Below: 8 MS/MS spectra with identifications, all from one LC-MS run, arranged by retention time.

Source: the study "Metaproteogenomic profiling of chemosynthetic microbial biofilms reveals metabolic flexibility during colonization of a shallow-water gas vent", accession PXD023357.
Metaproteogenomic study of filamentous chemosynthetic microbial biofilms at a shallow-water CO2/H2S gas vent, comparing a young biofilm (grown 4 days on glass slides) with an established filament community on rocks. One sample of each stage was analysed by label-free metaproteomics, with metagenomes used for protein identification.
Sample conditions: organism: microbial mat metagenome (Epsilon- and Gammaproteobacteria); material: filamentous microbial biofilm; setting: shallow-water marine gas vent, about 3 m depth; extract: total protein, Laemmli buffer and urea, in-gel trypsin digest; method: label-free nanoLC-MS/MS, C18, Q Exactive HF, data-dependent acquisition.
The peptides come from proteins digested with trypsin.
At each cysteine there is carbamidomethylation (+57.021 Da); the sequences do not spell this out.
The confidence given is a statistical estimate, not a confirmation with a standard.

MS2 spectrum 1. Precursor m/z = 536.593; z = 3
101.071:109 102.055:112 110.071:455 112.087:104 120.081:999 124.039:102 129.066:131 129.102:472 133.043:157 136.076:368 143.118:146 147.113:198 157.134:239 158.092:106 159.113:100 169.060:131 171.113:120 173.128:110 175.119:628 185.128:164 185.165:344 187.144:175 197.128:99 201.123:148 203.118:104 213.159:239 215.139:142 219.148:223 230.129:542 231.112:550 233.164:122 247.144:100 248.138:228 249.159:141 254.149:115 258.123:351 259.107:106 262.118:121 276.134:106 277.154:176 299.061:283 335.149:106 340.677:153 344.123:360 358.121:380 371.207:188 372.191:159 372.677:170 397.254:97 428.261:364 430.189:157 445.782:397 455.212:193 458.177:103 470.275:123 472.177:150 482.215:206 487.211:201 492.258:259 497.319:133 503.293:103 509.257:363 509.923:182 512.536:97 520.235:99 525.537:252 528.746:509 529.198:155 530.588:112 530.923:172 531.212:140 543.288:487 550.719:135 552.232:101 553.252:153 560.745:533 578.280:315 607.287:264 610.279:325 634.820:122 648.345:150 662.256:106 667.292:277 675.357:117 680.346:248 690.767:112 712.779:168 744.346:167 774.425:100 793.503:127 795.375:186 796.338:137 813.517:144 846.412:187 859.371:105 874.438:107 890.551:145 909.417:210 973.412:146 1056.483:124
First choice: QFIVFNDHDGLM[Oxidation]R
ID confidence: very strong
Could also be: none
Elemental formula: C71H106N20O21S | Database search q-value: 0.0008 | Observed mass: 1606.757 Da
Peak labels: {"101.071": "a1+", "110.071": "Imm-H", "112.087": "Imm-R-NH3", "120.081": "Imm-F", "158.092": "y1-NH3+", "175.119": "y1+", "248.138": "a2+", "258.123": "b2-H2O+", "259.107": "b2-NH3+", "276.134": "b2+", "340.677": "y6-CH4SO++", "371.207": "b3-H2O+", "372.191": "b3-NH3+", "372.677": "y6++", "428.261": "y4-CH4SO+", "430.189": "y7++", "455.212": "y8-CH4SO++", "470.275": "b4-H2O+", "487.211": "y8++", "492.258": "y4+", "528.746": "y9-CH4SO++", "530.588": "precursor-H2O+++", "530.923": "precursor-H2O+++ isotope", "543.288": "y5-CH4SO+", "552.232": "y9-NH3++", "560.745": "y9++", "578.280": "y10-CH4SO++", "607.287": "y5+", "610.279": "y10++", "680.346": "y6-CH4SO+", "744.346": "y6+", "795.375": "y7-CH4SO+", "846.412": "b7-H2O+", "859.371": "y7+", "909.417": "y8-CH4SO+", "973.412": "y8+", "1056.483": "y9-CH4SO+"}

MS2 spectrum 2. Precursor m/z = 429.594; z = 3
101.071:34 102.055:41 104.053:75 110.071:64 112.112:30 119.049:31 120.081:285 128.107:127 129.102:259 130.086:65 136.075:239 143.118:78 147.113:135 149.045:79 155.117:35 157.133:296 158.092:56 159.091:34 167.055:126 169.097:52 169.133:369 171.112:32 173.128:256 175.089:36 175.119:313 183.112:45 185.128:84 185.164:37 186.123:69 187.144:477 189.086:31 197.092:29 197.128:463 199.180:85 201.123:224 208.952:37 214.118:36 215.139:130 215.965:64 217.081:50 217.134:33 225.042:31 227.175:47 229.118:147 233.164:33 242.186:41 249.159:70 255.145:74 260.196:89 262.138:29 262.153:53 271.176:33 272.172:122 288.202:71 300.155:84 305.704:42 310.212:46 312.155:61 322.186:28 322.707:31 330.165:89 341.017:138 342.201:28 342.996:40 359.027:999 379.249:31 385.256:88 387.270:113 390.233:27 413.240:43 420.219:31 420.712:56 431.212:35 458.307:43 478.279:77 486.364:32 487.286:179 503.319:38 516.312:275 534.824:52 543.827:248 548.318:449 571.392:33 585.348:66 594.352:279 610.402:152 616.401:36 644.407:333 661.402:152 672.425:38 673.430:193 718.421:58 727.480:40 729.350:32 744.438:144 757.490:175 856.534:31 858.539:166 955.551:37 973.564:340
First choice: VTLDTLKEVIR
ID confidence: very strong
Could also be: none
Elemental formula: C57H103N15O18 | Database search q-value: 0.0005 | Observed mass: 1285.760 Da
Peak labels: {"102.055": "Imm-E", "158.092": "y1-NH3+", "173.128": "a2+", "175.119": "y1+", "183.112": "b2-H2O+", "201.123": "b2+", "271.176": "y2-NH3+", "288.202": "y2+", "312.155": "internal-TLD-H2O", "322.707": "y5++", "330.165": "internal-TLD", "342.201": "internal-EVI", "379.249": "y6++", "387.270": "y3+", "431.212": "internal-TLDT", "478.279": "y8-H2O++", "487.286": "y8++", "516.312": "y4+", "534.824": "y9-H2O++", "543.827": "y9++", "548.318": "b10-NH3++", "585.348": "y10-H2O++", "594.352": "y10++", "644.407": "y5+", "757.490": "y6+", "858.539": "y7+", "955.551": "y8-H2O+", "973.564": "y8+"}

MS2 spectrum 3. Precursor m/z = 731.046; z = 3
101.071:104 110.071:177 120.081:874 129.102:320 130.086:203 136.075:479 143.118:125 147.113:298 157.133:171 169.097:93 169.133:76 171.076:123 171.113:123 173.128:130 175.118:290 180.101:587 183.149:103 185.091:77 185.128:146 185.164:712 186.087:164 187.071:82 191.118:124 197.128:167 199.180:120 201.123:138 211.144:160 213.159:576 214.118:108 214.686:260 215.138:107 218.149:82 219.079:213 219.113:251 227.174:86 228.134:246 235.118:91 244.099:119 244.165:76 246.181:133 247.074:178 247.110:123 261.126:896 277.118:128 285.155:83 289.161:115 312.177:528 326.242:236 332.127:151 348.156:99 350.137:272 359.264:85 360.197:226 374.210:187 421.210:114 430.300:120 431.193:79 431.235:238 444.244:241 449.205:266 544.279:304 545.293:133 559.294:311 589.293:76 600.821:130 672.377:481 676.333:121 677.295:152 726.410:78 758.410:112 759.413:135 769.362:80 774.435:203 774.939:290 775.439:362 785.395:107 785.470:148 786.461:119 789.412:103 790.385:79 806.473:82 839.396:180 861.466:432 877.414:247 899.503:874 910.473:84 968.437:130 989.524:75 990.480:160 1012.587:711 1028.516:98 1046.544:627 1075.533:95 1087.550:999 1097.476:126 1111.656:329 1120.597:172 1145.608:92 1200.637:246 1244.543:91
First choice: VILATDGDFNVGQSSQEALVK
ID confidence: very strong
Could also be: none
Elemental formula: C95H155N25O34 | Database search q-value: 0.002 | Observed mass: 2190.116 Da
Peak labels: {"101.071": "Imm-Q", "120.081": "Imm-F", "129.102": "y1-H2O+", "130.086": "y1-NH3+", "147.113": "y1+", "185.164": "a2+", "213.159": "b2+", "246.181": "y2+", "285.155": "internal-VGQ", "326.242": "b3+", "359.264": "y3+", "430.300": "y4+", "431.235": "y8++", "774.435": "y7+", "785.395": "b8+", "861.466": "y8+", "989.524": "y9+", "1046.544": "y10+", "1145.608": "y11+"}

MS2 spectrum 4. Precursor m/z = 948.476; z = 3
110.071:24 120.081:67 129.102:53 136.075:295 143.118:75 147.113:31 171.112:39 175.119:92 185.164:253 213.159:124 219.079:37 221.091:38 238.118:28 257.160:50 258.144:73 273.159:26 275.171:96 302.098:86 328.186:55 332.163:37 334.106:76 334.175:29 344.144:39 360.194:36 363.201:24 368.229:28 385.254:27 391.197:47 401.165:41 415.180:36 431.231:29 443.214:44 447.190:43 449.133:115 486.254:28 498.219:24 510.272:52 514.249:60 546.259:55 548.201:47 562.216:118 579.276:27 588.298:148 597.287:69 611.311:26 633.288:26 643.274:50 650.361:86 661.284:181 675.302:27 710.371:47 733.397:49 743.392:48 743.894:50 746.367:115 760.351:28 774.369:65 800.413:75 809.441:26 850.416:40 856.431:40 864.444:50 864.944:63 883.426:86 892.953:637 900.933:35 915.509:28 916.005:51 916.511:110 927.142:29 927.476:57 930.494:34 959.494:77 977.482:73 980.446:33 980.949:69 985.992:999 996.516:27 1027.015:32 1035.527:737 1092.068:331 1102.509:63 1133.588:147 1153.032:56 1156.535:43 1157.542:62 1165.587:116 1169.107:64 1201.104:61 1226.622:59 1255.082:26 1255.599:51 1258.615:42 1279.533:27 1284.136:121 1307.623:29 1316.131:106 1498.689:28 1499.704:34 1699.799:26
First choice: VLDDAM[Oxidation]IVWGQNGEALRPEQGYPIR
ID confidence: very strong
Could also be: none
Elemental formula: C125H195N35O39S | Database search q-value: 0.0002 | Observed mass: 2842.406 Da
Peak labels: {"136.075": "Imm-Y", "175.119": "y1+", "185.164": "a2+", "213.159": "b2+", "219.079": "internal-AM[Oxidation]", "221.091": "internal-GY", "302.098": "internal-DDA", "328.186": "b3+", "332.163": "internal-AM[Oxidation]I", "334.106": "internal-DAM[Oxidation]", "344.144": "internal-LDD", "360.194": "internal-M[Oxidation]IV", "368.229": "y3-NH3+", "385.254": "y3+", "415.180": "internal-LDDA", "431.231": "internal-AM[Oxidation]IV", "443.214": "b4+", "447.190": "internal-DAM[Oxidation]I", "449.133": "internal-DDAM[Oxidation]", "486.254": "a5+", "514.249": "b5+", "597.287": "b6-CH4SO+", "633.288": "a6+", "643.274": "b6-H2O+", "650.361": "y11++", "661.284": "b6+", "710.371": "b7-CH4SO+", "733.397": "y6+", "743.392": "y13++", "743.894": "y13++ isotope", "774.369": "b7+", "800.413": "y14++", "809.441": "b8-CH4SO+", "864.444": "y15++", "864.944": "y15++ isotope", "892.953": "y16++", "927.142": "precursor-CH4SO+++", "927.476": "precursor-CH4SO+++ isotope", "959.494": "y8+", "977.482": "y17-NH3++", "985.992": "y17++", "1027.015": "y18-NH3++", "1035.527": "y18++", "1092.068": "y19++", "1133.588": "y20-CH4SO++", "1165.587": "y20++", "1169.107": "y21-CH4SO++", "1201.104": "y21++", "1226.622": "y22-CH4SO++", "1258.615": "y22++", "1284.136": "y23-CH4SO++", "1307.623": "y23-NH3++", "1316.131": "y23++"}

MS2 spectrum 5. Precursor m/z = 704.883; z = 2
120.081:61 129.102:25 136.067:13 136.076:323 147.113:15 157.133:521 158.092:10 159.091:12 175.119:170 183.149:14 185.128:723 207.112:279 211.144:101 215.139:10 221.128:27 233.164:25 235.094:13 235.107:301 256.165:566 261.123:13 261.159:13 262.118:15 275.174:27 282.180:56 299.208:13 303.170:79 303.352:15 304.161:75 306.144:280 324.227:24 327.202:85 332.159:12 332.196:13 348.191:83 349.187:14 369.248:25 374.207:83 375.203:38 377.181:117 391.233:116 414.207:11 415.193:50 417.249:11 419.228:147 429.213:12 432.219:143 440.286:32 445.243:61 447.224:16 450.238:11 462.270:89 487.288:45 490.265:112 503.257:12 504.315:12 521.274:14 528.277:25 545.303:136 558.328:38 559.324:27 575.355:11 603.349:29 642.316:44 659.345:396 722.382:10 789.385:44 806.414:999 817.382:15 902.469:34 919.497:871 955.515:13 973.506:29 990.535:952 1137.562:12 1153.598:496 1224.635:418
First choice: ALAFSLFNLQER
ID confidence: very strong
Could also be: none
Elemental formula: C65H101N17O18 | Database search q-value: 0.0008 | Observed mass: 1407.751 Da
Peak labels: {"120.081": "Imm-F", "157.133": "a2+", "158.092": "y1-NH3+", "175.119": "y1+", "185.128": "b2+", "207.112": "internal-FS-CO", "233.164": "internal-LF-CO", "235.107": "internal-FS", "256.165": "b3+", "261.159": "internal-LF", "262.118": "internal-FN", "304.161": "y2+", "306.144": "internal-AFS", "332.196": "internal-LAF", "348.191": "internal-FSL", "375.203": "internal-LFN", "414.207": "y3-H2O+", "415.193": "y3-NH3+", "419.228": "internal-LAFS", "432.219": "y3+", "462.270": "a5+", "490.265": "b5+", "503.257": "internal-FNLQ", "528.277": "y4-NH3+", "545.303": "y4+", "575.355": "a6+", "603.349": "b6+", "642.316": "y5-NH3+", "659.345": "y5+", "789.385": "y6-NH3+", "806.414": "y6+", "902.469": "y7-NH3+", "919.497": "y7+", "1153.598": "y9+", "1224.635": "y10+"}

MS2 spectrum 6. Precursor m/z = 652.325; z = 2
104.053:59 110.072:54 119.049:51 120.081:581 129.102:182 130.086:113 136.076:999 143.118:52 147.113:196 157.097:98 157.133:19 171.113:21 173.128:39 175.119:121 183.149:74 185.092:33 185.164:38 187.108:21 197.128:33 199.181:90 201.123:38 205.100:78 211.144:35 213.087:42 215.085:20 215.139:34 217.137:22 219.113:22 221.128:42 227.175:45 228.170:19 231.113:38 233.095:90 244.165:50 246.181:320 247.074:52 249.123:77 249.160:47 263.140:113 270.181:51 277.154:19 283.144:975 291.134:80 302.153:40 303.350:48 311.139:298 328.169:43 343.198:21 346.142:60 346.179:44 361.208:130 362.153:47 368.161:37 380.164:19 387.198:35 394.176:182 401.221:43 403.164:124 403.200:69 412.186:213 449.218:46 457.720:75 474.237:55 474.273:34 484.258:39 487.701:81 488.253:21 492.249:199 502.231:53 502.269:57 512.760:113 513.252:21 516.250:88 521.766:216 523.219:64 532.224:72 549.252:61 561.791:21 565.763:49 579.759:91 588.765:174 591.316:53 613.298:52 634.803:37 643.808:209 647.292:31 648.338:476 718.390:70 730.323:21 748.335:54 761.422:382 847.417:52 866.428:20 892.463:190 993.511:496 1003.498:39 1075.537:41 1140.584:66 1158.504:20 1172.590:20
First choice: YFTMLGVMDVK
ID confidence: very strong
Could also be: none
Elemental formula: C60H94N12O16S2 | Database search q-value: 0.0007 | Observed mass: 1302.635 Da
Peak labels: {"104.053": "Imm-M", "120.081": "Imm-F", "129.102": "y1-H2O+", "130.086": "y1-NH3+", "136.076": "Imm-Y", "143.118": "internal-LG-CO", "147.113": "y1+", "157.097": "internal-GV", "171.113": "internal-LG", "205.100": "internal-TM-CO", "215.085": "internal-TM-H2O", "221.128": "internal-FT-CO", "228.170": "y2-H2O+", "231.113": "internal-FT-H2O", "233.095": "internal-TM", "246.181": "y2+", "247.074": "internal-MD", "249.123": "internal-FT", "270.181": "internal-LGV", "283.144": "a2+", "302.153": "internal-MLG", "311.139": "b2+", "328.169": "internal-TML-H2O", "343.198": "y3-H2O+", "346.142": "internal-VMD", "346.179": "internal-TML", "361.208": "y3+", "362.153": "internal-FTM-H2O", "380.164": "internal-FTM", "394.176": "b3-H2O+", "401.221": "internal-MLGV", "403.164": "internal-GVMD", "403.200": "internal-TMLG", "412.186": "b3+", "474.237": "y4-H2O+", "488.253": "y9-H2O++", "492.249": "y4+", "561.791": "y10-H2O++", "591.316": "y5+", "643.808": "precursor-NH3++", "648.338": "y6+", "761.422": "y7+", "892.463": "y8+", "993.511": "y9+", "1140.584": "y10+"}

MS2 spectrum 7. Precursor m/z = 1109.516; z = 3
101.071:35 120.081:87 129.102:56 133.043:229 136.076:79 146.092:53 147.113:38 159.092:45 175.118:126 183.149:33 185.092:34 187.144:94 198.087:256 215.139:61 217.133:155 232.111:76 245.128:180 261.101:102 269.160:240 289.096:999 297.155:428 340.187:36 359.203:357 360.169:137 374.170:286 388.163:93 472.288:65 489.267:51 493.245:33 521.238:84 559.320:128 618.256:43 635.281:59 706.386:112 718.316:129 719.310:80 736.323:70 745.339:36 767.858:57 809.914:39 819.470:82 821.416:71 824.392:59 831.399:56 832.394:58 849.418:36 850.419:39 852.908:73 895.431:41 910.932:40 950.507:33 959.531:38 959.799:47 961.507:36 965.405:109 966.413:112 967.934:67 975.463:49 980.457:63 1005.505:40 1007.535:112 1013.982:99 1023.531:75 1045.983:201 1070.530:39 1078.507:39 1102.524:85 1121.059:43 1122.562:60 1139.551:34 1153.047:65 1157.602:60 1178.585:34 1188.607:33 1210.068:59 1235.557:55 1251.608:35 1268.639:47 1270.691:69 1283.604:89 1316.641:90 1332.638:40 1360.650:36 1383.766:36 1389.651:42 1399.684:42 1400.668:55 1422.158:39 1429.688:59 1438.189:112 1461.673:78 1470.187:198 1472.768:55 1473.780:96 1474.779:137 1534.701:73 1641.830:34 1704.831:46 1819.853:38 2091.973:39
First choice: AGCVPFEFNTIGVDDGIAM[Oxidation]GHDGMLFSLPSR
ID confidence: very strong
Could also be: none
Elemental formula: C145H220N38O46S3 | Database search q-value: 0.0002 | Observed mass: 3325.526 Da
Peak labels: {"101.071": "a2+", "120.081": "Imm-F", "133.043": "Imm-C(cam)", "175.118": "y1+", "185.092": "internal-PS", "187.144": "internal-TI-CO", "215.139": "internal-TI", "217.133": "internal-PF-CO", "245.128": "internal-PF", "261.101": "a3+", "289.096": "b3+", "359.203": "y3+", "360.169": "a4+", "374.170": "internal-PFE", "388.163": "b4+", "472.288": "y4+", "521.238": "internal-PFEF", "559.320": "y5+", "635.281": "internal-PFEFN", "706.386": "y6+", "736.323": "internal-PFEFNT", "767.858": "y14++", "819.470": "y7+", "824.392": "y15++", "852.908": "y16++", "950.507": "y8+", "967.934": "y18++", "1007.535": "y9+", "1013.982": "y20-CH4SO++", "1045.983": "y20++", "1070.530": "y21-CH4SO++", "1102.524": "y21++", "1122.562": "y10+", "1153.047": "y22++", "1210.068": "y23++", "1251.608": "y24-CH4SO++", "1283.604": "y24++", "1316.641": "y12+", "1399.684": "y13-CH4SO+", "1438.189": "y27-CH4SO++", "1461.673": "y27-NH3++", "1470.187": "y27++", "1534.701": "y14+", "1704.831": "y16+", "1819.853": "y17+"}

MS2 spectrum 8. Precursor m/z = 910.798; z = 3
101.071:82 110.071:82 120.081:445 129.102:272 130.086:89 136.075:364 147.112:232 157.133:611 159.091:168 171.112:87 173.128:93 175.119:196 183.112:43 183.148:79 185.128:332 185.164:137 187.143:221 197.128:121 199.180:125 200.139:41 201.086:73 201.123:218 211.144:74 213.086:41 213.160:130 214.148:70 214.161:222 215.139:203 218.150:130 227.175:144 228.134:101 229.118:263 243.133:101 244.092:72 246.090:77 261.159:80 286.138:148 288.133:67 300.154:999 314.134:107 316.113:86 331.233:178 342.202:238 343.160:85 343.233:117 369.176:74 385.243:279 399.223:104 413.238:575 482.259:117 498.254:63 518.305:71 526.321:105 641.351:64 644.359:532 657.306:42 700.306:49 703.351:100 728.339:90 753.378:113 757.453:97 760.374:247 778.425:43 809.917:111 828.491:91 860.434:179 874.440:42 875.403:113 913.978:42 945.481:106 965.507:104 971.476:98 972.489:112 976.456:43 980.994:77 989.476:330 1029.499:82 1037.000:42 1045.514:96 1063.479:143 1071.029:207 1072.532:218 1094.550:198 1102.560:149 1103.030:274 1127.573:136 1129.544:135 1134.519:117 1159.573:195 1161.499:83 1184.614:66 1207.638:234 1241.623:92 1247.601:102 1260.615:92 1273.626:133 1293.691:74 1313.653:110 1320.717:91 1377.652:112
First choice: AIDLIDEAAAELKM[Oxidation]QIESEPTDLAK
ID confidence: very strong
Could also be: none
Elemental formula: C117H196N28O44S | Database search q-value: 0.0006 | Observed mass: 2729.372 Da
Peak labels: {"101.071": "Imm-Q", "129.102": "y1-H2O+", "130.086": "y1-NH3+", "147.112": "y1+", "157.133": "a2+", "185.128": "b2+", "199.180": "internal-LI-CO", "200.139": "y2-H2O+", "201.086": "internal-EA", "201.123": "y2-NH3+", "215.139": "internal-EL-CO", "218.150": "y2+", "227.175": "internal-LI", "229.118": "internal-ID", "243.133": "internal-EL", "300.154": "b3+", "314.134": "internal-SEP", "316.113": "internal-DEA", "331.233": "y3+", "342.202": "internal-IDL", "343.160": "internal-EAAA", "385.243": "a4+", "413.238": "b4+", "498.254": "internal-PTDLA", "526.321": "b5+", "641.351": "b6+", "644.359": "y6+", "753.378": "y13++", "809.917": "y14++", "860.434": "y8+", "874.440": "y15++", "945.481": "y17++", "972.489": "y18-NH3++", "980.994": "y18++", "989.476": "y9+", "1037.000": "y19-NH3++", "1045.514": "y19++", "1071.029": "y20-CH4SO++", "1102.560": "y10+", "1103.030": "y20++", "1127.573": "y21-CH4SO++", "1159.573": "y21++", "1241.623": "y23-CH4SO++", "1273.626": "y23++", "1313.653": "y12-CH4SO+", "1377.652": "y12+"}